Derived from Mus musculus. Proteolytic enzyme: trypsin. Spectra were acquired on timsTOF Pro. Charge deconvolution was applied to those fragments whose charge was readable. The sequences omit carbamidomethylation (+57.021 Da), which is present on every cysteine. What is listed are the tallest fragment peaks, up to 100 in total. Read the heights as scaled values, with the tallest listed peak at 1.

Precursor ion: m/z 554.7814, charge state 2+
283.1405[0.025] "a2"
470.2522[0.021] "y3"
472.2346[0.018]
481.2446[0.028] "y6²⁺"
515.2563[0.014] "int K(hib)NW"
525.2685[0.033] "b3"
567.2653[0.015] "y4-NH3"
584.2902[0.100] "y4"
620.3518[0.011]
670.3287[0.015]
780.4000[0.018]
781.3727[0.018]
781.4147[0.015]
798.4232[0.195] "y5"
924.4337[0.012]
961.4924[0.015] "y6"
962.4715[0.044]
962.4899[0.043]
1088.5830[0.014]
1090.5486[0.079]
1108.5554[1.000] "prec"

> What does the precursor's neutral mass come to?
Result 1107.548 Da; calc: (m/z − 1.00728) × 2.

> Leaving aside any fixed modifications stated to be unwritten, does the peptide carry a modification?
Yes, hydroxyisobutyrylation on K3.

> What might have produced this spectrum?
{"FYK(hib)NWHK": "90%"}

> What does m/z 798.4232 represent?
The peak at m/z 798.4232 is assigned to y5, which represents the last 5 residues (KNWHK), charge 1+.

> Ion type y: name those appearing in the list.
y3, y4, y5 and y6.